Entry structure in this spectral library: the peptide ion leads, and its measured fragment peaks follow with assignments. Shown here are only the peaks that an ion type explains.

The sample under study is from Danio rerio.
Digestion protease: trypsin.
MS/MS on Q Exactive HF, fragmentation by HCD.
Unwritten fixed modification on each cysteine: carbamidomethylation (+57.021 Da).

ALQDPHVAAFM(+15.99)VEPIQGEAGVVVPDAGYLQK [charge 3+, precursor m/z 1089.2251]
129.102=4.3 [y1-H2O]
183.149=15.2 [internal PI-CO]
211.144=6.8 [internal PI]
242.151=5.6 [internal LQ]
315.130=5.4 [internal QGE]
339.204=22.6 [internal PIQ]
388.255=6.1 [y3]
428.215=4.2 [b4]
525.271=12.1 [b5]
596.304=7.1 [internal PIQGEA]
599.291=15.5 [b11^2+]
608.341=6.1 [y5]
617.293=6.4 [internal PDAGYL]
679.378=19.8 [y6]
713.348=7.4 [b13^2+]
761.396=11.8 [b7]
761.869=5.3 [b14^2+]
832.432=9.5 [b8]
891.459=100.0 [y8]
903.467=11.4 [b9]
920.994=8.8 [y18^2+]
990.530=39.6 [y9]
1039.499=6.2 [b20^2+]
1050.539=13.0 [b10]
1188.671=9.8 [y11]
1197.573=11.0 [b11]
1217.623=6.0 [y23^2+]
1245.686=33.6 [y12]
1296.644=11.9 [b12]
1316.722=19.1 [y13]
1361.684=8.0 [b13-CH4SO]
1425.686=58.7 [b13]
1445.754=4.9 [y14]
1502.790=19.8 [y15]
1613.820=5.6 [y16-NH3]
1635.821=12.1 [b15]
Reliability: very strong, 99%

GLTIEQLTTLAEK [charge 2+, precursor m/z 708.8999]
129.103=32.0 [y1-H2O]
130.087=12.3 [y1-NH3]
143.118=40.6 [a2]
147.113=24.9 [y1]
171.113=31.5 [b2]
187.144=39.1 [internal LT-CO]
197.129=10.1 [internal LT-H2O]
215.139=32.9 [internal LT]
225.123=15.2 [internal IE-H2O]
242.150=53.5 [internal QL]
243.135=8.8 [internal IE]
254.151=40.9 [b3-H2O]
258.147=8.5 [y2-H2O]
272.161=52.0 [b3]
276.158=6.6 [y2]
347.194=19.6 [y3]
367.234=20.2 [b4-H2O]
460.279=13.8 [y4]
496.275=7.8 [b5-H2O]
561.324=17.4 [y5]
662.376=41.1 [y6]
775.461=31.7 [y7]
886.487=22.3 [y8-NH3]
903.519=41.6 [y8]
1014.546=14.4 [y9-H2O]
1032.560=100.0 [y9]
1145.638=25.0 [y10]
1246.693=15.7 [y11]
Reliability: very strong, 99%

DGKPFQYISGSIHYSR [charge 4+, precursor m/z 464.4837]
110.072=23.0 [Imm-H]
120.081=18.0 [Imm-F]
136.076=100.0 [Imm-Y]
175.120=15.5 [y1]
245.128=5.0 [y2-NH3]
262.151=16.3 [y2]
281.642=12.2 [y4^2+]
373.189=5.4 [y6-NH3^2+]
380.190=5.1 [b4-H2O]
408.194=6.0 [y3-NH3]
410.210=10.1 [y7^2+]
425.215=17.7 [y3]
444.719=7.9 [y8-H2O^2+]
453.726=44.9 [y8^2+]
510.262=11.0 [y9^2+]
545.271=10.8 [b5]
562.275=28.2 [y4]
647.308=4.9 [y11-NH3^2+]
675.360=6.0 [y5]
819.402=5.7 [y7]
836.388=9.2 [b7]
906.443=30.0 [y8]
Reliability: very strong, 99%

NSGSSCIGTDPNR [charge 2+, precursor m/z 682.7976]
133.044=8.2 [Imm-C(cam)]
174.088=17.5 [a2]
175.119=8.5 [y1]
202.082=30.4 [b2]
329.112=7.6 [b4-NH3]
386.215=88.2 [y3]
501.240=15.5 [y4]
602.291=7.7 [y5]
641.305=8.4 [y6-H2O]
659.311=100.0 [y6]
772.397=42.3 [y7]
932.426=28.1 [y8]
1019.456=36.3 [y9]
1106.498=25.3 [y10]
1163.510=28.3 [y11]
Reliability: very strong, 99%